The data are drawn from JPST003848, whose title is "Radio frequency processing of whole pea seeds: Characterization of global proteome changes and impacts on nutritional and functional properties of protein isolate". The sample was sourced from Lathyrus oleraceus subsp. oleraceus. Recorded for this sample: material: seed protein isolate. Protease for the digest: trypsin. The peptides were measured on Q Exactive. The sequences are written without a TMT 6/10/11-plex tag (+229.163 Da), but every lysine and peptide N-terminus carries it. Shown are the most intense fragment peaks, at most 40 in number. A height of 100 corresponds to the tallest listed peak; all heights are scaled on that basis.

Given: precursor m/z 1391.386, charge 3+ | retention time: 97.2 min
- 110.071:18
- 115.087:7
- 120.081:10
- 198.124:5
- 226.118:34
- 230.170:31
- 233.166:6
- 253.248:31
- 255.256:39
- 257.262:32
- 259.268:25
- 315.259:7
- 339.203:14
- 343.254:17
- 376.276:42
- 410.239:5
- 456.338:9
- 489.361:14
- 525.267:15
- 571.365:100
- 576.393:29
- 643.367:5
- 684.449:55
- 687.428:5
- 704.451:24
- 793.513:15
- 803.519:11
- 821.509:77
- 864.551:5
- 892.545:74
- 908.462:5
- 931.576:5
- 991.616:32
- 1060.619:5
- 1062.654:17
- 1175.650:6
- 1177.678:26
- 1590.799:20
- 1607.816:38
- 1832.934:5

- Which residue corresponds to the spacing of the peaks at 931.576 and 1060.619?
  For a gap of 129.043, the match is glutamate (E), with residue mass 129.043.

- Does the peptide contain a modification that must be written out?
  Yes, the following: deamidation on N3.

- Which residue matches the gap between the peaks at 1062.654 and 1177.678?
  The match is aspartate (D): gap 115.024, residue mass 115.027.

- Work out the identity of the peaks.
    376.28 y1 +K
  489.36 y2 +I
  576.39 y3 +S
  704.45 y4 +Q
  803.52 y5 +V
  931.58 y6 +Q
  1060.62 y7 +E
  1175.65 y8 +D
  343.25 b1 +L
  456.34 b2 +L
  571.37 b3 +N(deam)
  684.45 b4 +L
  821.51 b5 +H
  892.55 b6 +A
  991.62 b7 +V
  1062.65 b8 +A
  1177.68 b9 +D
  1607.82 b13
  1832.93 b15 +PQ
  687.43 y4-NH3
  1590.80 b13-NH3
  908.46 b15-NH3²⁺
  315.26 a1
  793.51 a5
  864.55 a6
  198.12 int(PQ-CO)
  226.12 int(PQ)
  339.20 int(PQL)
  410.24 int(PQLA)
  525.27 int(PQLAD)
  110.07 imm(H)
  120.08 imm(F)
  230.17 tag ion

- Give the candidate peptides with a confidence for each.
  - LLN(deam)LHAVADSNNDPQLADFIESEFLDEQVQSIK: firm